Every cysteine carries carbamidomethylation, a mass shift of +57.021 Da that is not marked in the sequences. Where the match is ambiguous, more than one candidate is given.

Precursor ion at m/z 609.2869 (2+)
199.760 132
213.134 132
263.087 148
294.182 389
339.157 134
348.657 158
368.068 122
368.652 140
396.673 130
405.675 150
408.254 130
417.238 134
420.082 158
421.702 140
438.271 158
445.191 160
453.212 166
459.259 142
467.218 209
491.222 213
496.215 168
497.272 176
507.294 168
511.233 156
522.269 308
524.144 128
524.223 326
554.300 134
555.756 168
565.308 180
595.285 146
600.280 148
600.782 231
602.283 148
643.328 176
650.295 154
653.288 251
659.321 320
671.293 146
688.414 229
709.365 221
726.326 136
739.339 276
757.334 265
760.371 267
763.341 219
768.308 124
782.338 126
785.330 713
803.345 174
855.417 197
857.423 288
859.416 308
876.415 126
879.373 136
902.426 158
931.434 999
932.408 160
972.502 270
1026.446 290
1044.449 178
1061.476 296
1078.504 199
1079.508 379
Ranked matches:
1) (+42.01)-PFGNTHNNFK, 0.99
Chemical formula: C55H76N16O16; Monoisotopic mass: 1216.5625 Da; Precursor error: -2.7 ppm; Bond coverage: 7 of 9; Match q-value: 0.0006
Annotated peaks: y2 at 294.182, y4 at 522.269, y5 at 659.321, y6 at 760.371, y8 at 931.434, y9 at 1078.504, b6^2+ at 348.657, b7^2+ at 405.675, y9-NH3 at 1061.476, b7-H2O^2+ at 396.673, precursor-H2O^2+ at 600.280, precursor-NH3^2+ at 600.782

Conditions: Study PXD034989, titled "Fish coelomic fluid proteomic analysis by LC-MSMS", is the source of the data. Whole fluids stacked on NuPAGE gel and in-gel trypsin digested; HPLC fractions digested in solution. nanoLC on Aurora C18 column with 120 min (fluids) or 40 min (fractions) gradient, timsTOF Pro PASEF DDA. Protease used: trypsin. Acquired on timsTOF Pro.